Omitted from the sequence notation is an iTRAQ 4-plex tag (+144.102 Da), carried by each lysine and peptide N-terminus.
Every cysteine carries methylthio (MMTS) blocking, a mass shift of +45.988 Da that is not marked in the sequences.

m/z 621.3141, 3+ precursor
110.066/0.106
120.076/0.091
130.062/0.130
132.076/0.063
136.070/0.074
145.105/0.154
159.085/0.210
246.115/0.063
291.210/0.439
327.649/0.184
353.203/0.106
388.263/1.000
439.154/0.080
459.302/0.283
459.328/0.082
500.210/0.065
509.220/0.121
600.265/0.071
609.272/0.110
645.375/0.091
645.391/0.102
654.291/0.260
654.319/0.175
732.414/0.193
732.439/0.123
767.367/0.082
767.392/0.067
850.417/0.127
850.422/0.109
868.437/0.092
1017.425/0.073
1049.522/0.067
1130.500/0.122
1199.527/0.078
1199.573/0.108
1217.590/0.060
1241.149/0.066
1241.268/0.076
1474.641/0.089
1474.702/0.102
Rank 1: AHEGDITCISWAPK
Confidence: 99%
Other candidates: n/a
Intensity explained: 64%
Cleavages seen: 10 of 13
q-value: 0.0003
Neutral mass: 1860.920 Da
Stretches of unproven order: A1-H2, E3-D5
Peak annotations:
110.066/0.106 [?]
120.076/0.091 [?]
130.062/0.130 [?]
132.076/0.063 [?]
136.070/0.074 [?]
145.105/0.154 [?]
159.085/0.210 [?]
246.115/0.063 [?]
291.210/0.439 [y1]
327.649/0.184 [b5++]
353.203/0.106 [b2]
388.263/1.000 [y2]
439.154/0.080 [internal-HEGD]
459.302/0.283 [y3]
459.328/0.082 [?]
500.210/0.065 [b8-H2O++]
509.220/0.121 [b8++]
600.265/0.071 [b10-H2O++]
609.272/0.110 [b10++]
645.375/0.091 [?]
645.391/0.102 [y4]
654.291/0.260 [b5]
654.319/0.175 [?]
732.414/0.193 [y5]
732.439/0.123 [?]
767.367/0.082 [?]
767.392/0.067 [b6]
850.417/0.127 [b7-H2O]
850.422/0.109 [?]
868.437/0.092 [b7]
1017.425/0.073 [b8]
1049.522/0.067 [?]
1130.500/0.122 [b9]
1199.527/0.078 [b10-H2O]
1199.573/0.108 [?]
1217.590/0.060 [?]
1241.149/0.066 [?]
1241.268/0.076 [?]
1474.641/0.089 [b12]
1474.702/0.102 [?]

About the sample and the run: Sample source (organism): Arabidopsis thaliana. Conditions of this sample: material: root; fraction: SCX fraction 48. The digesting enzyme was trypsin. Run on TripleTOF 5600.